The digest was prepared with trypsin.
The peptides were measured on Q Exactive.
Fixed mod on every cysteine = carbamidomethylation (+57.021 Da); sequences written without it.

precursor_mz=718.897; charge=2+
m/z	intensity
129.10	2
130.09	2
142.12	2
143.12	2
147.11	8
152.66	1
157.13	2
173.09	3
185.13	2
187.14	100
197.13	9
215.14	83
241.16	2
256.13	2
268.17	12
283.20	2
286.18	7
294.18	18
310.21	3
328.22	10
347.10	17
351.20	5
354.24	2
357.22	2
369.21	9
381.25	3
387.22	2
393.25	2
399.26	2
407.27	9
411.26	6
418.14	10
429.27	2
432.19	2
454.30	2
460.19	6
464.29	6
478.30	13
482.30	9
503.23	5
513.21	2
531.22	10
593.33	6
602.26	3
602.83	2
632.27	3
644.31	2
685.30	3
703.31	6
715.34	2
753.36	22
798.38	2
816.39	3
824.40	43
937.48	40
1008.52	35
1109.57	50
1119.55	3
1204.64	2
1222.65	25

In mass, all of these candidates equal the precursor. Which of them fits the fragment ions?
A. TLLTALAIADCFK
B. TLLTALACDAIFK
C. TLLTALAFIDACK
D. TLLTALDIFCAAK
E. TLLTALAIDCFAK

Answer: B
Compare the matched b and y ions: 11 for A, 14 for B, 10 for C, 9 for D and 10 for E.

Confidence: 99%
Explained peaks: y1-H2O at 129.10, y1-NH3 at 130.09, y1 at 147.11, int. AL-CO at 157.13, int. TA at 173.09, int. AL at 185.13, a2 at 187.14, b2-H2O at 197.13, b2 at 215.14, int. LTA-H2O at 268.17, int. LTA at 286.18, y2 at 294.18, b3-H2O at 310.21, b3 at 328.22, int. ACD at 347.10, int. TALA at 357.22, int. LLTA at 399.26, y3 at 407.27, b4-H2O at 411.26, int. ACDA at 418.14, b4 at 429.27, int. LACD at 460.19, y4 at 478.30, b5-H2O at 482.30, y5 at 593.33, y11-H2O²⁺ at 602.83, y6 at 753.36, y7 at 824.40, y8 at 937.48, y9 at 1008.52, y10 at 1109.57, y11-H2O at 1204.64, y11 at 1222.65